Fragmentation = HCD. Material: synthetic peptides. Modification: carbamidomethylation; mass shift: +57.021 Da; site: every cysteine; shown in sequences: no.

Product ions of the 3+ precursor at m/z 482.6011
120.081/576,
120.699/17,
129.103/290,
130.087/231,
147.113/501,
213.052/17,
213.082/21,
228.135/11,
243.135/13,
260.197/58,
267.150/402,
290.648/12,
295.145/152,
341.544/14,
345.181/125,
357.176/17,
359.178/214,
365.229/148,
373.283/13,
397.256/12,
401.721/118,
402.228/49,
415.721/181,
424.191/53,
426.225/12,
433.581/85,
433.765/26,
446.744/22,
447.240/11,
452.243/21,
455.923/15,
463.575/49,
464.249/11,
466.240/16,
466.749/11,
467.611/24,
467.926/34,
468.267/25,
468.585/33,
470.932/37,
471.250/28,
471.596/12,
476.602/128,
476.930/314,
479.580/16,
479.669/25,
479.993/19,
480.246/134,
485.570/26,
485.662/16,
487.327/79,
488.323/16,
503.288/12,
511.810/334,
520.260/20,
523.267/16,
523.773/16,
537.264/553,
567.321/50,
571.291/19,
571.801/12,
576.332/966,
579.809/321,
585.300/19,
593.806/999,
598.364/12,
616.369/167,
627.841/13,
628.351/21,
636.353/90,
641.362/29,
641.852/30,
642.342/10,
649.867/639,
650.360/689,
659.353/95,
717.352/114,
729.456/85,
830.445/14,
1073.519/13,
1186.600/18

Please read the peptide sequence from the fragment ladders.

Precursor m/z 482.6011 at 3+ works out to 1444.781 Da neutral mass.

Stepping through the y ions from the C-terminus, beginning from water plus a proton (19.018):
y1 147.113: +128.095 = K
y2 260.197: +113.084 = L/I
y3 373.283: +113.086 = L/I
y4 487.327: +114.044 = N
y5 616.369: +129.042 = E
y6 729.456: +113.087 = L/I
Whole peptide (MH+) minus the last y ion: 716.33 = an unread stretch

b ladder, starting at 1.007 for a proton, read from the N-terminus:
b2 295.145: +294.138 = a mass that would fit F + F
b3 424.191: +129.046 = E
b5 717.352: +293.161 = maybe H + R; order not shown
b6 830.445: +113.093 = L/I
b8 1073.519: +243.074 = maybe D + Q, or E + N; order not shown
b9 1186.600: +113.081 = L/I
Mass difference, last b ion to MH+ minus H2O: 241.18 = maybe K + L/I; order not shown

Sequence with mass gaps: [gap 294.138]E[gap 293.161]LENLLK. I and L are not distinguished.

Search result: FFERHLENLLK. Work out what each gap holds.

Gap 294.138 -> FF (294.137)
Gap 293.161 -> RH (293.160)
The whole peptide comes to 1444.783 Da, against 1444.781 measured.

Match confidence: 99%
Peaks accounted for: [(120.08, "immonium F"), (129.10, "y(1)-H2O+"), (130.09, "y(1)-NH3+"), (147.11, "y(1)+"), (228.14, "NL internal"), (243.14, "LE internal"), (260.20, "y(2)+"), (267.15, "a(2)+"), (290.65, "b(4)++"), (295.15, "b(2)+"), (341.54, "y(8)+++"), (357.18, "LEN internal"), (359.18, "b(5)++"), (365.23, "y(6)++"), (373.28, "y(3)+"), (415.72, "b(6)++"), (424.19, "b(3)+"), (433.58, "y(10)+++"), (433.77, "y(7)++"), (476.60, "p-H2O+++"), (476.93, "p-NH3+++"), (480.25, "b(7)++"), (487.33, "y(4)+"), (511.81, "y(8)++"), (537.26, "b(8)++"), (567.32, "y(9)-H2O++"), (576.33, "y(9)++"), (585.30, "b(9)-NH3++"), (593.81, "b(9)++"), (598.36, "y(5)-H2O+"), (616.37, "y(5)+"), (641.36, "y(10)-NH3++"), (649.87, "y(10)++"), (717.35, "b(5)+"), (729.46, "y(6)+"), (830.45, "b(6)+"), (1073.52, "b(8)+"), (1186.60, "b(9)+")]